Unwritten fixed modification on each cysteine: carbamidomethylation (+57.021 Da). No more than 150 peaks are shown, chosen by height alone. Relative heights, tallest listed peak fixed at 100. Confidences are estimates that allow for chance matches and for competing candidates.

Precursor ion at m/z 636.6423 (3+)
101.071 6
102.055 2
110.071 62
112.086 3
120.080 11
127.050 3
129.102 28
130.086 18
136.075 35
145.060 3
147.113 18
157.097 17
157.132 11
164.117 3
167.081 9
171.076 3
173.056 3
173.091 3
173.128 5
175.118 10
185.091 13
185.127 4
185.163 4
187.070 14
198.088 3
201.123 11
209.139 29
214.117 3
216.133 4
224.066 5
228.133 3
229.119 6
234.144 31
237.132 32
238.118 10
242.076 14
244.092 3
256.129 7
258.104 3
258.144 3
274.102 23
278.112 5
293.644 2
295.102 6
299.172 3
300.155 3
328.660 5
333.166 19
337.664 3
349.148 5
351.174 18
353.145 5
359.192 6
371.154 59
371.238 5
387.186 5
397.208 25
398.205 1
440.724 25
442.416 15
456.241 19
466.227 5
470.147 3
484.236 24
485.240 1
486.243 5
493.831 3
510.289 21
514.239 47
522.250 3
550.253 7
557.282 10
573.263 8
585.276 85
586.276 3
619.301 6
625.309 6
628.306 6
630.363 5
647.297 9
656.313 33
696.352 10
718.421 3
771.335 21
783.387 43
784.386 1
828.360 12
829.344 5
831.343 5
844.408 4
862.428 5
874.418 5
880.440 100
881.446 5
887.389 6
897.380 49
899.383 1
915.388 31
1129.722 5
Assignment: HVNYAADGSLPSADLYSK - 99%
Modifications: none
Formula: C84H126N22O29
Calculated monoisotopic mass: 1906.9061 Da
Share of listed intensity explained: 82%
Bonds covered: 16 of 17
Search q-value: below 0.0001
Source protein: Band 7 domain-containing protein (HMPREF9195_01423, A0AA87NLM6)
Precursor neutral mass: 1906.905 Da
Peak annotations: immonium H (110.071) | internal GS-H2O (127.050) | y1-H2O (129.102) | y1-NH3 (130.086) | immonium Y (136.075) | internal GS (145.060) | y1 (147.113) | internal PS-CO (157.097) | internal PS-H2O (167.081) | internal DG (173.056) | internal SL-CO (173.128) | internal PS (185.091) | internal AD (187.070) | internal SL (201.123) | a2 (209.139) | internal VN (214.117) | y2-H2O (216.133) | internal DL (229.119) | y2 (234.144) | b2 (237.132) | internal PSA-H2O (238.118) | internal ADG (244.092) | internal PSA (256.129) | internal GSL (258.144) | internal SAD (274.102) | internal NY (278.112) | internal ADL (300.155) | b6++ (328.660) | b3-H2O (333.166) | internal NYA (349.148) | b3 (351.174) | internal PSAD (371.154) | internal SADL (387.186) | y3 (397.208) | y8++ (440.724) | internal PSADL (484.236) | internal PSADL iso1 (485.240) | a4 (486.243) | y4 (510.289) | b4 (514.239) | a5 (557.282) | b5 (585.276) | b5 iso1 (586.276) | y5 (625.309) | internal PSADLY (647.297) | b6 (656.313) | y6 (696.352) | b7 (771.335) | y7 (783.387) | y7 iso1 (784.386) | b8 (828.360) | y8-H2O (862.428) | y8 (880.440) | y8 iso1 (881.446) | b9-H2O (897.380) | b9 (915.388)

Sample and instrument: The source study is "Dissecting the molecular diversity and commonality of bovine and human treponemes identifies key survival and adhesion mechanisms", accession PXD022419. Conditions of this sample: material: cell pellet. Proteins were digested with trypsin. The instrument in this experiment was Q Exactive.